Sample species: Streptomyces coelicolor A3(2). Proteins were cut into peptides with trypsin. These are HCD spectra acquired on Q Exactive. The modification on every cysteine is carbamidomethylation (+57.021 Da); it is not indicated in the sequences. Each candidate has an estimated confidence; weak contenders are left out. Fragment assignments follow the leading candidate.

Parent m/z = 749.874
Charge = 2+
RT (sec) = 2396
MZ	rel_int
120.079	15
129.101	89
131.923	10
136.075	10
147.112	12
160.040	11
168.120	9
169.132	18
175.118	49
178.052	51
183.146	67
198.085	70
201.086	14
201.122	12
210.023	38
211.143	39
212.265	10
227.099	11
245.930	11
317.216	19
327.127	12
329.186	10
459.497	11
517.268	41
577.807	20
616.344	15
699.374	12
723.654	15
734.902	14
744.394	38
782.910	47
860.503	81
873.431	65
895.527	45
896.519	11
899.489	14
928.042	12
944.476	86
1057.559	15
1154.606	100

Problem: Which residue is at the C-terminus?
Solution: Arginine (R).

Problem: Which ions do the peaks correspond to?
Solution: 175.118 [y1 +R], 517.268 [y5], 744.394 [y7 +QV], 873.431 [y8 +E], 944.476 [y9 +A], 1057.559 [y10 +L], 1154.606 [y11 +P], 577.807 [y11++], 198.085 [b3-H2O], 327.127 [b4-H2O], 183.146 [internal PL-CO], 201.086 [internal AE], 211.143 [internal PL], 227.099 [internal EP]

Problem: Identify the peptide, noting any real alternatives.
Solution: GSAEPLAEQVAAAER - 99%

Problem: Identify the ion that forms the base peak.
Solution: m/z 1154.606 is due to y11, that is, the last 11 residues (PLAEQVAAAER), charge 1+.

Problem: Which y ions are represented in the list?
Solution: y1, y5, y7, y8, y9, y10 and y11.

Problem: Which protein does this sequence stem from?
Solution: Integral membrane protein (SCO0863, Q9RCU8), residues 98 to 112.